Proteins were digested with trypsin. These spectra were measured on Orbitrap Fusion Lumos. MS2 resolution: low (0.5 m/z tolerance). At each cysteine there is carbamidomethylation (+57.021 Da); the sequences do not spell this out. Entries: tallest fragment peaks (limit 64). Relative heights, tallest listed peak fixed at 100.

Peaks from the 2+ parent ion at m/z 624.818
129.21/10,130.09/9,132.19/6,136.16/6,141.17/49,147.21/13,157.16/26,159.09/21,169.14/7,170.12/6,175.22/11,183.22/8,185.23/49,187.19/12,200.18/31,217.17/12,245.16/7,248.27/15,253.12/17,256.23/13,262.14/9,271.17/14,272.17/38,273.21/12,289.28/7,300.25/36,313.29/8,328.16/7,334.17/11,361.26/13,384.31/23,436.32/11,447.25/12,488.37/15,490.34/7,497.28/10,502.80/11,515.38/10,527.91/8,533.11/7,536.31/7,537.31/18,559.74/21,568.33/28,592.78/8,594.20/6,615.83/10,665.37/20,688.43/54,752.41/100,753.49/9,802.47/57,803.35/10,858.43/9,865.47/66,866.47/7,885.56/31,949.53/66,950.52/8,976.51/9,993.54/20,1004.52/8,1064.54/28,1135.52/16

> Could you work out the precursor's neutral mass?
1247.621 Da, where the mass equals 2 times (m/z − 1.00728).

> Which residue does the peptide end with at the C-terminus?
Lysine [K].

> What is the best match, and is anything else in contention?
IWM(ox)NPTELTK
Match confidence: 0.99

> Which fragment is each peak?
129.21 [y1-H2O] | 147.21 [y1] | 159.09 [immonium W] | 248.27 [y2] | 272.17 [a2] | 300.25 [b2] | 361.26 [y3] | 447.25 [b3] | 490.34 [y4] | 568.33 [y9(2+)] | 615.83 [parent-H2O(2+)] | 688.43 [y6] | 802.47 [y7] | 803.35 [y7 isotope] | 949.53 [y8] | 950.52 [y8 isotope] | 1135.52 [y9]

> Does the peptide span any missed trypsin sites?
The peptide contains none.

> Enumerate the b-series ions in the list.
b2 and b3.

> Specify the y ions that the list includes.
y1, y2, y3, y4, y6, y7, y8 and y9.